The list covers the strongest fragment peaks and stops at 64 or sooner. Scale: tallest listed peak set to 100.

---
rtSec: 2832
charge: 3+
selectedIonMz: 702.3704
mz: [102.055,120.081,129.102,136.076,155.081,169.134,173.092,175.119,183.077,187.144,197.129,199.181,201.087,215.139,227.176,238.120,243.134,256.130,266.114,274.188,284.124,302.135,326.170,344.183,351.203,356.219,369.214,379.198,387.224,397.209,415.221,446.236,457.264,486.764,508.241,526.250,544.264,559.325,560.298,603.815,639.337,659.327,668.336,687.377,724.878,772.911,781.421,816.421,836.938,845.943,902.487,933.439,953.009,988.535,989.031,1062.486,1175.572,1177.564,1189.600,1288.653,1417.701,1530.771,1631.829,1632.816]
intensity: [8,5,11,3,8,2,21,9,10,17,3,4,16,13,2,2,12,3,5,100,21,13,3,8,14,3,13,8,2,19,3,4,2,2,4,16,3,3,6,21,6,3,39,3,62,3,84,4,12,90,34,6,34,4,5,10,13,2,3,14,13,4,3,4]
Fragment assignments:
- y1, 175.119
- y2, 274.188
- y4, 446.236
- y5, 559.325
- y6, 687.377
- y7, 816.421
- y8^2, 486.764
- y9^2, 560.298
- y10^2, 603.815
- y11^2, 668.336
- y12^2, 724.878
- y13^2, 781.421
- y14^2, 845.943
- y15^2, 902.487
- y16^2, 953.009
- y17^2, 988.535
- b2, 201.087
- b3, 302.135
- b4, 415.221
- b5, 544.264
- y10-NH3, 1189.600
- y11-H2O^2, 659.327
- y13-NH3^2, 772.911
- y14-H2O^2, 836.938
- b2-H2O, 183.077
- b3-H2O, 284.124
- b4-H2O, 397.209
- b5-H2O, 526.250
- b6-H2O, 639.337
- a1, 102.055
- a2, 173.092
- a4, 387.224
- TL-CO internal, 187.144
- TL-H2O internal, 197.129
- LL-CO internal, 199.181
- TL internal, 215.139
- LL internal, 227.176
- LE internal, 243.134
- TLE-H2O internal, 326.170
- TLE internal, 344.183
- LEL internal, 356.219
- TLEL internal, 457.264
- immonium F, 120.081
- y17^2 M+1, 989.031
Peptide: EATLELLESFREQLGDVR, probability 99%
Molecular formula: C91H149N25O32
Monoisotopic mass: 2104.0800 Da
Error: +4.4 ppm
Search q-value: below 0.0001
Protein match: Galactokinase (Amuc_0969, B2UQR6)
Location: 249-266
Protein's organism: Akkermansia muciniphila
Measured neutral mass: 2104.089 Da
Order not fixed by the main ion series: G15-D16

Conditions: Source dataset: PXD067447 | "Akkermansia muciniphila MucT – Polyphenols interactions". Species of origin: Akkermansia muciniphila ATCC BAA-835. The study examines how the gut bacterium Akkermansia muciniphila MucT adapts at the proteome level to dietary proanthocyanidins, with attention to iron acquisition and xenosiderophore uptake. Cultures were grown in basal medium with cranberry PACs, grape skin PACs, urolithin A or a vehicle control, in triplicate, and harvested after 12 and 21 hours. Recorded for this sample: strain: MucT (ATCC BAA-835); material: cells; medium: basal medium; treatment: vehicle control; time: 21 h. The peptides result from digestion with trypsin. MS2 spectra: HCD, acquired on Orbitrap Exploris 480.